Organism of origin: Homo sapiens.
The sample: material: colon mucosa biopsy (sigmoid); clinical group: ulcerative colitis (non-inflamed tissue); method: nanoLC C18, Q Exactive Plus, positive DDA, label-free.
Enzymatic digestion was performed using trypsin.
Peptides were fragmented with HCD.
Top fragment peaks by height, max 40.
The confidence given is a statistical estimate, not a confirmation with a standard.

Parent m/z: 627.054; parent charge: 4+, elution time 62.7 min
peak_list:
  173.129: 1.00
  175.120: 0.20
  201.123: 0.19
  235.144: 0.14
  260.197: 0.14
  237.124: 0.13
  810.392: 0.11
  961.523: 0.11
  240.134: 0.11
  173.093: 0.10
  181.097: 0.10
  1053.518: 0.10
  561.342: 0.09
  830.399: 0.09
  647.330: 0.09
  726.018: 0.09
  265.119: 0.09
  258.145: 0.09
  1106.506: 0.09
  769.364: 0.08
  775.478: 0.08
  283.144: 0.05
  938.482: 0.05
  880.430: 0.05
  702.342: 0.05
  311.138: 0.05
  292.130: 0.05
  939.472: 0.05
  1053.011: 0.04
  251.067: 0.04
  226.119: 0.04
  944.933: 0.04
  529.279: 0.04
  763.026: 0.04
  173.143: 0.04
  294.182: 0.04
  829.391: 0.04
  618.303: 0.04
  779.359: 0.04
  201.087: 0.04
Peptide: SLEAQ(deam)ADKYSTKEDKYEEEIK (80%); alternatively SLEAQADKYSTKEDKYEEEIK picked at isotope +1 (5%)
Matched peaks for the first candidate: a2 173.129, b2 201.123, y2 260.197, y6 810.392, int KE-H2O 240.134, int EA-CO 173.093, y8 1053.518, y5 647.330, y18+++ 726.018, int KE 258.145, y7 938.482, y17+++ 702.342, y17++ 1053.011, int EA 201.087